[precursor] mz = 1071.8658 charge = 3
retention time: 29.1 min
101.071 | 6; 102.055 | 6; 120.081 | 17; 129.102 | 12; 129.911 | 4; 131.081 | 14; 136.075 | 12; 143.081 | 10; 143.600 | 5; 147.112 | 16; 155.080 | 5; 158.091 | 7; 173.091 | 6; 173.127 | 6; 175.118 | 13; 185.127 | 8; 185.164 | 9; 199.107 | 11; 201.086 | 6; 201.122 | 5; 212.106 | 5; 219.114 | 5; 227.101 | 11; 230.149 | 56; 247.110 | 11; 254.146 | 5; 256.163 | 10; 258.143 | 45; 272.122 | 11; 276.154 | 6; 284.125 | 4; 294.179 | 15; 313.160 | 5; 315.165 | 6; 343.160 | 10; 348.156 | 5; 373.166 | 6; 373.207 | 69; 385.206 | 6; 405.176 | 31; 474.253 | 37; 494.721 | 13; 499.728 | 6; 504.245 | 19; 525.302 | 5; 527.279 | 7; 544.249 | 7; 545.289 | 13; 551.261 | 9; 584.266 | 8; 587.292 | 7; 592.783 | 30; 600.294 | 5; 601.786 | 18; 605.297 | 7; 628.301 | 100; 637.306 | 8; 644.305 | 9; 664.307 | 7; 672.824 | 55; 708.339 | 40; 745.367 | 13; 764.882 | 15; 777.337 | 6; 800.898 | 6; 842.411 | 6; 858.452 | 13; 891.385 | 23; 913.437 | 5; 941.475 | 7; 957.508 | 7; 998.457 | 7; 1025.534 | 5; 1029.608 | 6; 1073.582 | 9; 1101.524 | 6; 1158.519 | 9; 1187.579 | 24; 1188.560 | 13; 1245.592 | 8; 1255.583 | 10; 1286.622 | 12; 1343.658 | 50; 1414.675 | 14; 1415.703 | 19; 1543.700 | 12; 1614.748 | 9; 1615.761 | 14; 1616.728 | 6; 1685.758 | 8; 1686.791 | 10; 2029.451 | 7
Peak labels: {"147.11": "y_1 +K", "276.15": "y_2 +E", "373.21": "y_3 +P", "474.25": "y_4 +T", "545.29": "y_5 +A", "745.37": "y_7 +AE", "858.45": "y_8 +L", "957.51": "y_9 +V", "1187.58": "y_11 +DD", "1286.62": "y_12 +V", "1343.66": "y_13 +G", "1414.68": "y_14 +A", "1614.75": "y_16 +AE", "258.14": "b_2 +[Carbamidomethyl]-TV", "405.18": "b_3 +M[Oxidation]", "504.25": "b_4 +V", "605.30": "b_5 +T", "777.34": "b_7 +GD", "891.39": "b_8 +N", "1101.52": "b_10 +PL", "129.10": "y_1-H2O", "527.28": "y_5-H2O", "587.29": "b_5-H2O", "644.31": "b_6-H2O", "1255.58": "b_12-H2O", "131.08": "a_1", "230.15": "a_2", "143.08": "AA internal", "155.08": "TA-H2O internal", "173.09": "TA internal", "173.13": "VT-CO internal", "185.13": "AI internal", "199.11": "TP internal", "201.09": "AE internal", "201.12": "VT internal", "219.11": "VM[Oxidation]-CO internal", "227.10": "PE internal", "247.11": "VM[Oxidation] internal", "256.16": "AAI internal", "272.12": "AAE internal", "315.17": "TAAA internal", "343.16": "AAEA internal", "348.16": "M[Oxidation]VT internal", "385.21": "IAAE internal", "525.30": "PLTAAA internal", "102.06": "immonium E", "1615.76": "y_16 iso1"}
Best candidate: [Carbamidomethyl]-TVM[Oxidation]VTGDNPLTAAAIAAEAGVDDVLAEATPEK
Confidence: long shot

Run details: The protease used was trypsin. Note that the data were acquired on Q Exactive HF with HCD fragmentation.